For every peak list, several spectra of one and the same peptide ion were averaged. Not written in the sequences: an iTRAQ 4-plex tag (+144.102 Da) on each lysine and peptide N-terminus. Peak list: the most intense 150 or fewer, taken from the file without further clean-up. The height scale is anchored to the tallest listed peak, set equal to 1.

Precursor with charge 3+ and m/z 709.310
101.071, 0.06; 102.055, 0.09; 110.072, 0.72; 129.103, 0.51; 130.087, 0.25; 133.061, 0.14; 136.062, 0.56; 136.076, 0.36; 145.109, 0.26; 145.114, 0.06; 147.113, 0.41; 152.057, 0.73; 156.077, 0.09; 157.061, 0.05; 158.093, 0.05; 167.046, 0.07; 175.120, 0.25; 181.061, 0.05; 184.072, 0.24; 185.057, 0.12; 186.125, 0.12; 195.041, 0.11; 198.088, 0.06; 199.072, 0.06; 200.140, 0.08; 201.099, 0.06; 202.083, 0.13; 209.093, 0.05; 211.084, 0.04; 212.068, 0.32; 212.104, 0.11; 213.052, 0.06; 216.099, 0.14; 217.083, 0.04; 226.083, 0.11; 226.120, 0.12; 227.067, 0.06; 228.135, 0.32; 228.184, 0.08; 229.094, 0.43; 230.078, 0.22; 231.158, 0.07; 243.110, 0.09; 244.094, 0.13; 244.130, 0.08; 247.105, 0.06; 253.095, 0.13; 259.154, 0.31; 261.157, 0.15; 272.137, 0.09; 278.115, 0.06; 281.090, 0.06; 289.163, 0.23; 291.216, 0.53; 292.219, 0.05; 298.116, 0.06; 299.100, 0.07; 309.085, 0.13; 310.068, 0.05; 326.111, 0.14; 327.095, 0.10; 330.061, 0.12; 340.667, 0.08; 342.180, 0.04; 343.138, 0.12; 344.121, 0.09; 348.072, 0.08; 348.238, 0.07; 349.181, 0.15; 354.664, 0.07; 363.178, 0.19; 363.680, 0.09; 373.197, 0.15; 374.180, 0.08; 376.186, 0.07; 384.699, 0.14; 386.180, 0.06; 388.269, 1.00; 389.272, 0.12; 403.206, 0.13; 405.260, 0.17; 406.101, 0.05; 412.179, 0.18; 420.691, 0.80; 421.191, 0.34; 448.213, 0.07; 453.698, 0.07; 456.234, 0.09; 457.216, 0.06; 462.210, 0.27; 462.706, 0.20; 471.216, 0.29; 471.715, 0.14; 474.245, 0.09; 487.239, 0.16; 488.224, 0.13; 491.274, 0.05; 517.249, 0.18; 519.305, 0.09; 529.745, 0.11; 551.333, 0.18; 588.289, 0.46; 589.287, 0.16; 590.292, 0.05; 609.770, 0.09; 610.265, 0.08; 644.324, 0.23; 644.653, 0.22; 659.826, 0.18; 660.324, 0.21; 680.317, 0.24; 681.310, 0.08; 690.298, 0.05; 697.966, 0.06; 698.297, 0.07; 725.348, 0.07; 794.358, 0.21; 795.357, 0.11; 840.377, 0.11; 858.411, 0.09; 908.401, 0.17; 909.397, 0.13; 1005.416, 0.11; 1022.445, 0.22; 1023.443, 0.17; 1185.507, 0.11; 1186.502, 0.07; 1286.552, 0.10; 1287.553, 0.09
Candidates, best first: {"NNTNHDTYNNNYNNNR": "almost certain, 99%"}
Monoisotopic mass: 2124.9080 Da
Share of listed intensity explained: 41%
Residues whose order the peaks leave open: none
Fragment matches:
110.072,Imm-H
136.076,Imm-Y
145.109,cleaved tag
158.093,y1-NH3
175.120,y1
231.158,a1
259.154,b1
272.137,y2-NH3
289.163,y2
343.138,internal-NNN
354.664,b5-NH3 2+
363.178,b5 2+
363.680,b5 2+ M+1
373.197,b2
386.180,y3-NH3
403.206,y3
412.179,b6-NH3 2+
420.691,b6 2+
421.191,b6 2+ M+1
456.234,b3-H2O
457.216,b3-NH3
462.210,b7-H2O 2+
462.706,b7-NH3 2+
471.216,b7 2+
471.715,b7 2+ M+1
474.245,b3
517.249,y4
588.289,b4
589.287,b4 M+1
590.292,b4 M+2
609.770,b9 2+
610.265,b9 2+ M+1
680.317,y5
681.310,y5 M+1
725.348,b5
794.358,y6
795.357,y6 M+1
840.377,b6
908.401,y7
909.397,y7 M+1
1005.416,y8-NH3
1022.445,y8
1023.443,y8 M+1
1185.507,y9
1186.502,y9 M+1
1286.552,y10
1287.553,y10 M+1

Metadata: Sample: Plasmodium falciparum. Fragmentation: HCD.